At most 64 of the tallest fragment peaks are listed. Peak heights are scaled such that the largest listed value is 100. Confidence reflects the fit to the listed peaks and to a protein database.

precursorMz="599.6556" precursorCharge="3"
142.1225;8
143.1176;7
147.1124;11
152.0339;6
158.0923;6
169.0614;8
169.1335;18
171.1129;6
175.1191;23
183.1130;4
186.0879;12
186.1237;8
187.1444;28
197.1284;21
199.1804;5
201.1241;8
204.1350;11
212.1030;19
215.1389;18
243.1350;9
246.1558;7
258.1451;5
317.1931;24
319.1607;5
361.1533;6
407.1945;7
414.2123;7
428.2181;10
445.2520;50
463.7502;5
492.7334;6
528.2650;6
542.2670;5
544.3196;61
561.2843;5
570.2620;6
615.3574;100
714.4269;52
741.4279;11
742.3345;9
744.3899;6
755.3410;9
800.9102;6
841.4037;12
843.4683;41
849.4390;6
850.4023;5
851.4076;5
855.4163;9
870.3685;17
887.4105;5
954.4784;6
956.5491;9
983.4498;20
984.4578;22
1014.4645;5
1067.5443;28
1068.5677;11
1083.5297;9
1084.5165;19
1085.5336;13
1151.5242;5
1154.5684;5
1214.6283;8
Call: VPNSGKEEIEVAVQAAR
Probability correct: 99%
PTMs: none
Monoisotopic mass: 1795.9428 Da
Precursor mass error: +1.2 ppm
Intensity explained: 60%
Cleavages seen: 12 of 16
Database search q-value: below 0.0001
Neutral mass: 1795.945 Da
Ions assigned:
* 175.1191 = y1
* 246.1558 = y2
* 317.1931 = y3
* 445.2520 = y4
* 544.3196 = y5
* 615.3574 = y6
* 714.4269 = y7
* 843.4683 = y8
* 956.5491 = y9
* 1214.6283 = y11
* 800.9102 = y15++
* 849.4390 = y16++
* 197.1284 = b2
* 841.4037 = b8
* 954.4784 = b9
* 1083.5297 = b10
* 542.2670 = b10++
* 158.0923 = y1-NH3
* 1068.5677 = y10-NH3
* 169.1335 = a2
* 143.1176 = int. VA-CO
* 171.1129 = int. VA
* 186.1237 = int. GK
* 212.1030 = int. PN
* 215.1389 = int. EI-CO
* 243.1350 = int. EI
* 258.1451 = int. KE

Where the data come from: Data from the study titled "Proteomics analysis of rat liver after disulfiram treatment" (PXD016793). The sample material stems from Rattus norvegicus. The sample: strain: Sprague-Dawley; material: liver; treatment: none (standard diet alone); dose: 0 mg/kg body weight; medium: standard diet; time: 12 weeks. Peptides were generated by digestion with trypsin. Acquisition details: instrument Q Exactive, fragmentation HCD.